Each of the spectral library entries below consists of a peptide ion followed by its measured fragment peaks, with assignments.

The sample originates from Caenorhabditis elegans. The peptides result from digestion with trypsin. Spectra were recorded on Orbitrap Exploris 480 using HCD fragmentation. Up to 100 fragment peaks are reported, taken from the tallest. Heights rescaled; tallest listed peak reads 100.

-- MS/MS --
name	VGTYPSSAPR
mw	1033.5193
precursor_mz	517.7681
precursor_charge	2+
1) 120.080  18
2) 129.102  14 a2
3) 129.113  3 imm(R)
4) 131.118  2
5) 133.042  20
6) 136.075  21 imm(Y)
7) 139.087  4 b2-H2O
8) 143.118  5
9) 147.112  4
10) 157.097  7 b2
11) 158.092  6 y1-NH3
12) 159.091  2
13) 167.081  3
14) 171.077  2
15) 171.112  4
16) 175.088  4
17) 175.118  42 y1
18) 181.061  3
19) 185.092  4
20) 187.144  3
21) 197.167  2
22) 199.072  5
23) 212.140  5
24) 213.067  10
25) 214.155  3
26) 215.140  3
27) 219.112  3
28) 230.095  7
29) 234.142  2
30) 237.123  9
31) 240.132  15 b3-H2O
32) 241.065  7
33) 242.148  2
34) 247.105  2
35) 255.143  2 y2-NH3
36) 258.091  4
37) 258.143  16 b3
38) 272.128  3
39) 272.173  2 y2
40) 276.132  4
41) 286.149  5
42) 287.136  6
43) 307.664  20 y6++
44) 331.199  13
45) 337.165  11
46) 342.113  4
47) 344.176  3
48) 349.186  2
49) 359.140  5
50) 361.198  4
51) 375.201  14
52) 389.199  5 y7++
53) 390.208  4
54) 393.214  4
55) 399.839  2
56) 403.196  4 b4-H2O
57) 430.245  3 y4
58) 430.718  3 y8-H2O++
59) 438.202  35
60) 438.709  6
61) 448.232  7
62) 459.732  2
63) 473.282  3
64) 474.271  4
65) 492.181  3
66) 499.301  7
67) 500.283  8
68) 500.698  10
69) 501.279  4
70) 508.759  3 parent-H2O++
71) 509.208  28
72) 545.247  3
73) 562.270  21
74) 576.276  5
75) 591.276  2
76) 597.302  3 y6-NH3
77) 614.322  100 y6
78) 646.789  4
79) 666.323  4
80) 673.322  21
81) 677.294  22
82) 703.299  3
83) 710.830  6
84) 711.322  8
85) 718.384  3
86) 740.165  2
87) 760.347  6 y7-NH3
88) 761.334  4
89) 777.383  11 y7
90) 778.344  44
91) 779.359  7
92) 788.340  4
93) 795.364  3
94) 818.426  4
95) 875.393  19
96) 878.438  3 y8
97) 924.424  2
98) 935.448  13 y9
99) 936.470  6
100) 1053.455  4
Certainty: 99%